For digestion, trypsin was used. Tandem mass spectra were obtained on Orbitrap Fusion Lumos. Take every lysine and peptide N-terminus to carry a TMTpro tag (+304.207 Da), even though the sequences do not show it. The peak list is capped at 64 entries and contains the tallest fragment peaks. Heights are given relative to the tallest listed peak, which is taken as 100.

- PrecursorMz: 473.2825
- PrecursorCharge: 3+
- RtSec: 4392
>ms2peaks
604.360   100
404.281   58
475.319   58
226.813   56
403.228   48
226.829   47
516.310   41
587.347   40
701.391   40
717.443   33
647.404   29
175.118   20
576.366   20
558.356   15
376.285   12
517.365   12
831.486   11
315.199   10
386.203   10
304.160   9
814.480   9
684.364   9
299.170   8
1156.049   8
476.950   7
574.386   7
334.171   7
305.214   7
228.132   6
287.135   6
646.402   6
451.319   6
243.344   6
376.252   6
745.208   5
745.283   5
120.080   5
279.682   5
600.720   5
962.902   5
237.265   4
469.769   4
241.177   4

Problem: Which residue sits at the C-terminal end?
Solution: Arginine, symbol R.

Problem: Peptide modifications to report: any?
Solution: The answer is no.

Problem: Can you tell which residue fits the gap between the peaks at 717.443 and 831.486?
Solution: The peaks are 114.043 apart, matching asparagine (N) with residue mass 114.043.

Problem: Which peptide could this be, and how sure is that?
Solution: VAELNALVER (confident, 99%)

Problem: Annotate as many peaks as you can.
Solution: 175.118 (y1) | 228.132 (int LN) | 287.135 (y2-NH3) | 299.170 (int LNA) | 304.160 (y2) | 305.214 (whole tag) | 376.285 (a1) | 386.203 (y3-NH3) | 403.228 (y3) | 404.281 (b1) | 475.319 (b2) | 516.310 (y4) | 576.366 (a3) | 587.347 (y5) | 604.360 (b3) | 684.364 (y6-NH3) | 701.391 (y6) | 717.443 (b4) | 814.480 (y7) | 831.486 (b5)

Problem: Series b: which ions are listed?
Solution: b1, b2, b3, b4 and b5.

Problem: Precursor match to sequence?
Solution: The error is -0.3 ppm, given a calculated m/z of 473.2826.